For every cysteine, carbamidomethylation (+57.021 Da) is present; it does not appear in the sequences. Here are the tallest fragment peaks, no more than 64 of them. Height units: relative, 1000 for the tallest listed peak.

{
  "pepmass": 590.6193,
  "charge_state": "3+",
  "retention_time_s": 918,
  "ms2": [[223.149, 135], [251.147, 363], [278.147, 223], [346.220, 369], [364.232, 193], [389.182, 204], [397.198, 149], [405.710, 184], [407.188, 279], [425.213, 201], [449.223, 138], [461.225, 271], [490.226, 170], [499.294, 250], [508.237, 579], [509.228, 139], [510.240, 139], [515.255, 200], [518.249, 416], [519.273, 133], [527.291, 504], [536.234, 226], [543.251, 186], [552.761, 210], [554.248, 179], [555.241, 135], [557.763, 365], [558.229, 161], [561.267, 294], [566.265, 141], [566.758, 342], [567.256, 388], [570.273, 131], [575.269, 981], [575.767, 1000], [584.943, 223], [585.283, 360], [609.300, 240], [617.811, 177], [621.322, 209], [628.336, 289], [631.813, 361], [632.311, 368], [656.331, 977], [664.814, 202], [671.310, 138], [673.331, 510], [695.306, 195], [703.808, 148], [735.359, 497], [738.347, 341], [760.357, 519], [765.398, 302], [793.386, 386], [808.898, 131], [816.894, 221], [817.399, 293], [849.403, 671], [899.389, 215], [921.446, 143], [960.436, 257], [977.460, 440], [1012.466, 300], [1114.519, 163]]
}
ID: HLLYEHQNNLTEMK (0.99)
Formula: C77H120N22O24S; Calculated mass: 1768.8567 Da; Explained intensity: 82%; Backbone bonds with an ion: 12 of 13; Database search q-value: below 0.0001
Fragment annotation:
* 223.149 = a2
* 251.147 = b2
* 278.147 = y2
* 346.220 = b3-H2O
* 364.232 = b3
* 389.182 = y3-H2O
* 397.198 = b6++
* 407.188 = y3
* 425.213 = y7++
* 461.225 = b7++
* 490.226 = y4-H2O
* 499.294 = a4
* 508.237 = y4
* 518.249 = b8++
* 519.273 = internal-LLYE
* 527.291 = b4
* 543.251 = internal-LYEH
* 557.763 = y9++
* 566.265 = b9-H2O++
* 566.758 = b9-NH3++
* 567.256 = b9-NH3++ 13C
* 575.269 = b9++
* 575.767 = b9++ 13C
* 584.943 = parent-NH3+++
* 585.283 = parent-NH3+++ 13C
* 621.322 = y5
* 628.336 = a5
* 631.813 = b10++
* 632.311 = b10++ 13C
* 656.331 = b5
* 673.331 = b11-H2O++
* 695.306 = y11-NH3++
* 703.808 = y11++
* 735.359 = y6
* 738.347 = b12-NH3++
* 760.357 = y12++
* 765.398 = a6
* 793.386 = b6
* 816.894 = y13++
* 817.399 = y13++ 13C
* 849.403 = y7
* 921.446 = b7
* 960.436 = y8-NH3
* 977.460 = y8
* 1114.519 = y9

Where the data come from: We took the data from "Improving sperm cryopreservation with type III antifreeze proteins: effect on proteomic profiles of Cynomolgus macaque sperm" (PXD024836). Sample details: organism: Macaca fascicularis; material: sperm. Cleaved with trypsin. Measurements were performed with timsTOF Pro as the instrument.